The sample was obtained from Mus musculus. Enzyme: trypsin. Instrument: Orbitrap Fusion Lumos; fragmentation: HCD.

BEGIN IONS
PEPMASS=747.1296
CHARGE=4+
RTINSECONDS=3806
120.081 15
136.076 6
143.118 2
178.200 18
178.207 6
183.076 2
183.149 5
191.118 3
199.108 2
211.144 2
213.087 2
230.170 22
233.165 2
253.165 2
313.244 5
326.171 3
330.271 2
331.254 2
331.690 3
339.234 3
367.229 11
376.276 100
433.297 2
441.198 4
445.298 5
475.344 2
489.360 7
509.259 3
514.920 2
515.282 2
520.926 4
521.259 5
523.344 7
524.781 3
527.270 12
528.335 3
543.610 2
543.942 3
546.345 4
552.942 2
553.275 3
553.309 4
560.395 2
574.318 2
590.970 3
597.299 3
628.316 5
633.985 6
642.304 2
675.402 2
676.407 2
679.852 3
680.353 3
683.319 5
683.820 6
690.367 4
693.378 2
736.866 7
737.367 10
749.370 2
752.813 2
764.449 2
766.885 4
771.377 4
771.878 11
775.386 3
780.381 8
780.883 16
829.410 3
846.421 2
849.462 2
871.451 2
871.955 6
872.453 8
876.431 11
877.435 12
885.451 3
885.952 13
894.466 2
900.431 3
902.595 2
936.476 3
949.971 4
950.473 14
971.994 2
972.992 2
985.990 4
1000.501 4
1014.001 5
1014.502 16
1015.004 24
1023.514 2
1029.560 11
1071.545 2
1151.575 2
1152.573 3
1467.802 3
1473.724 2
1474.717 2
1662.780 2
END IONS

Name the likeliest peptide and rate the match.
[TMT6plex]-HWHADLRPDDSPLEAGLAFTC[Trioxidation]K[TMT6plex]
Confidence in the match: highly likely, 90%

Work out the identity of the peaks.
imm F = 120.081; cleaved tag = 230.170; a1 = 339.234; b1 = 367.229; y1 = 376.276; y2-H2O = 509.259; y2 = 527.270; b12+++ = 552.942; b12+++ isotope = 553.275; b2 = 553.309; y3 = 628.316; b3 = 690.367; b10++ = 736.866; b10++ isotope = 737.367; b11-H2O++ = 771.377; y4 = 775.386; b11++ = 780.381; y5 = 846.421; b5 = 876.431; b5 isotope = 877.435; b13++ = 885.451; b14++ = 949.971; b16++ = 1014.001

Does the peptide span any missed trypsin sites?
The peptide contains none.

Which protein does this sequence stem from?
Sarcosine dehydrogenase, mitochondrial (Sardh, Q99LB7), residues 780 to 801.